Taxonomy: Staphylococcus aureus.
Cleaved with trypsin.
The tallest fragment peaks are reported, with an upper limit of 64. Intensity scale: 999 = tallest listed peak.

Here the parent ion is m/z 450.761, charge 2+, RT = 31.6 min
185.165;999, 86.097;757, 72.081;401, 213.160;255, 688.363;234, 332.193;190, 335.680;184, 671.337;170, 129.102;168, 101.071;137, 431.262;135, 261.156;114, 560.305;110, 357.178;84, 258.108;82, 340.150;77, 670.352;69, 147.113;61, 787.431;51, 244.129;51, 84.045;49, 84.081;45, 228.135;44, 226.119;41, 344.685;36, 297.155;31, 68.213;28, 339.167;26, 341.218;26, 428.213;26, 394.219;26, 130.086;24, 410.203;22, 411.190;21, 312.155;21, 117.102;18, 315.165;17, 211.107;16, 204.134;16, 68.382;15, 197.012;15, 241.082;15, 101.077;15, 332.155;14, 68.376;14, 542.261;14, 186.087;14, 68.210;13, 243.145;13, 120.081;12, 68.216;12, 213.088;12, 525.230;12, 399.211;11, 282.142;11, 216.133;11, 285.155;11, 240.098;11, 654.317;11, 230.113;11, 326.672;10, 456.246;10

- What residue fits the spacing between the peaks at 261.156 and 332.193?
  The peaks are 71.037 apart, matching alanine (A) with residue mass 71.037.

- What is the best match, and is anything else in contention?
  1) LVQEVANK [99%]

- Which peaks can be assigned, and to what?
  immonium V (72.081), immonium E-H2O (84.045), immonium K-NH3 (84.081), immonium L/I (86.097), immonium Q (101.071), y1-H2O (129.102), y1-NH3 (130.086), y1 (147.113), a2 (185.165), int(AN) (186.087), b2 (213.160), y4²⁺ (216.133), int(VQ) (228.135), int(QE-CO) (230.113), int(QE-H2O) (240.098), y2-H2O (243.145), y2-NH3 (244.129), int(QE) (258.108), y2 (261.156), int(VAN) (285.155), y3-NH3 (315.165), y3 (332.193), y6-H2O²⁺ (335.680), int(VQE-H2O) (339.167), b3 (341.218), y6²⁺ (344.685), int(VQE) (357.178), y7²⁺ (394.219), int(QEVA) (428.213), y4 (431.262), int(VQEV) (456.246), y5 (560.305), y6-H2O (670.352), y6-NH3 (671.337), y6 (688.363), y7 (787.431)

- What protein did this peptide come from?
  Chaperonin GroEL (groEL, Q08854), residues 72 to 79; it is shared, with other genes numbering 4.

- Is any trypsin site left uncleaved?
  None were missed.